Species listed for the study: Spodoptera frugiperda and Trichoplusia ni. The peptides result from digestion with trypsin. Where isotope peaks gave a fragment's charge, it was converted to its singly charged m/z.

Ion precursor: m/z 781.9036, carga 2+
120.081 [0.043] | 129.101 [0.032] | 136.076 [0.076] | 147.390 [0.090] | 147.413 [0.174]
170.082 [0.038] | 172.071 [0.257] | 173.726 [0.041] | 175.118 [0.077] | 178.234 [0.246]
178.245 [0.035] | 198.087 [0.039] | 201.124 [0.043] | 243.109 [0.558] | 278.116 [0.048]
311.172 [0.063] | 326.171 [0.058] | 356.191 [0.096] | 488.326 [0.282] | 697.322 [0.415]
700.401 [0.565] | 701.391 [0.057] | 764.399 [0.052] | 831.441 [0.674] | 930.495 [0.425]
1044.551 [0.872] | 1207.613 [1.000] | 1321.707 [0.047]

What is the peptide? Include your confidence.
{"GNALYNVMPDIISR": 0.99}

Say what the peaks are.
136.076 Imm-Y, 172.071 b2, 175.118 y1, 201.124 internal IS, 243.109 b3, 278.116 internal YN, 326.171 internal PDI, 356.191 b4, 488.326 y4, 700.401 y6, 831.441 y7, 930.495 y8, 1044.551 y9, 1207.613 y10

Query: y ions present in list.
y1, y4, y6, y7, y8, y9 and y10.

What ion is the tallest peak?
It is y10 at m/z 1207.613: the last 10 residues (YNVMPDIISR), charge 1+.